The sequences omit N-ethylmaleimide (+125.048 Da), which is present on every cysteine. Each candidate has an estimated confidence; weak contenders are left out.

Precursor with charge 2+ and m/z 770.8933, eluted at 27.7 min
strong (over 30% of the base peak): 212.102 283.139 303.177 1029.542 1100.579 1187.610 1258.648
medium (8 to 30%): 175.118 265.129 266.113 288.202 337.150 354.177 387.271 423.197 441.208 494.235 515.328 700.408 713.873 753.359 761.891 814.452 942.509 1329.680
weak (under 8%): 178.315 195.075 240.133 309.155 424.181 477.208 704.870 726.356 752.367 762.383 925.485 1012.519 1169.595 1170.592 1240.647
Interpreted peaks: y12 at 1187.61; y10 at 1029.54; y13 at 1258.65; y11 at 1100.58; b2 at 212.10; b3 at 283.14; y8 at 814.45; y15++ at 713.87; b4 at 354.18; y9 at 942.51; b4-NH3 at 337.15; y14 at 1329.68; y7 at 700.41; b3-NH3 at 266.11; p-H2O++ at 761.89; y1 at 175.12; b6-H2O at 494.24; b3-H2O at 265.13; y5 at 515.33; y2 at 288.20; b5 at 441.21; y3 at 387.27; b5-H2O at 423.20; y12-NH3 at 1170.59; b2-NH3 at 195.08; int(PAA) at 240.13; p-NH3++ at 762.38; y10-NH3 at 1012.52; y12-H2O at 1169.60; b5-NH3 at 424.18; y9-NH3 at 925.49; y15-H2O++ at 704.87; y13-H2O at 1240.65
What it could be:
#1 NPAASASQNGQGAVLR, 99%
Modified residues: none
Calculated mass: 1539.7754 Da
Precursor mass error: -2.2 ppm
Share of listed intensity explained: 90%
Bond coverage: 13 of 15
Order taken from the database: G10-Q11, G12-A13

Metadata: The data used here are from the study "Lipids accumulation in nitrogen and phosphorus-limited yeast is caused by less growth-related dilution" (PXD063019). Organisms in this study: Yarrowia lipolytica and Rhodotorula toruloides. Sample details: strain: IFO0880; material: cells; method: label-free data-dependent acquisition, Orbitrap Fusion Lumos. The sample was digested using trypsin. Fragmentation = HCD.